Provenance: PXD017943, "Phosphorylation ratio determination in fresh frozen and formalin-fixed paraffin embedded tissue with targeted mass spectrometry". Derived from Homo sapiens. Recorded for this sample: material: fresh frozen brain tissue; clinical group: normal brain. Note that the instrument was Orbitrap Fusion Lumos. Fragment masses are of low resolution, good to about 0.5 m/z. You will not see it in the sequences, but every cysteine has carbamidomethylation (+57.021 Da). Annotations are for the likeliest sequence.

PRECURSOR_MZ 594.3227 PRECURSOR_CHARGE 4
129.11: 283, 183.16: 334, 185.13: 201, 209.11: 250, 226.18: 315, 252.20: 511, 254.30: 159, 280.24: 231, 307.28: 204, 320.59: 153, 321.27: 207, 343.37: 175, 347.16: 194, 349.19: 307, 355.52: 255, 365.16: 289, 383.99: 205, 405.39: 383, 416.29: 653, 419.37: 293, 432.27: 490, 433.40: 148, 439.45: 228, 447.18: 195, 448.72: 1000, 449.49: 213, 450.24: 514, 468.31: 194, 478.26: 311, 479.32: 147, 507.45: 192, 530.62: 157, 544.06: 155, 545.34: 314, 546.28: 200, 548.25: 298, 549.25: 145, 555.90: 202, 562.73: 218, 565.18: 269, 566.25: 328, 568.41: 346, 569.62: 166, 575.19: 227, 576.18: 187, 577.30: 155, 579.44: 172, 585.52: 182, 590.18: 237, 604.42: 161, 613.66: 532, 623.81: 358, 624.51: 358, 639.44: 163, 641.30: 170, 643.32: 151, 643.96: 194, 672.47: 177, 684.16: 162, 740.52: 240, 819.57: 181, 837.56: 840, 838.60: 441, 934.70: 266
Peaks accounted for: 343.37 y3 +PVK; 568.41 y5 +PK; 639.44 y6 +A; 740.52 y7 +T; 837.56 y8 +P; 934.70 y9 +P; 565.18 y11(2+) +PP; 613.66 y12(2+) +P; 209.11 b2 +AH; 447.18 b4 +GT[Phospho]; 544.06 b5 +P; 641.30 b6 +P; 129.11 y1-H2O; 349.19 b4-H3PO4; 416.29 b12(3+) or b13-H3PO4(3+); 419.37 b8(2+) or y8(2+); 448.72 b13(3+) or b14-H3PO4(3+); 575.19 b12-H3PO4(2+) or b11(2+); 623.81 b12(2+) or b13-H3PO4(2+); 590.18 precursor-H2O(4+); 838.60 y8 13C
Possible identities:
1. AHGT[Phospho]PPPVSPKPPPPPTAPKPVK: 60%
2. AHGTPPPVS[Phospho]PKPPPPPTAPKPVK: 35%
Localization is not certain.
Source protein: Caskin-1 (CASKIN1, Q8WXD9); Protein positions: 1263-1285; Protein's organism: Homo sapiens; Precursor neutral mass: 2373.262 Da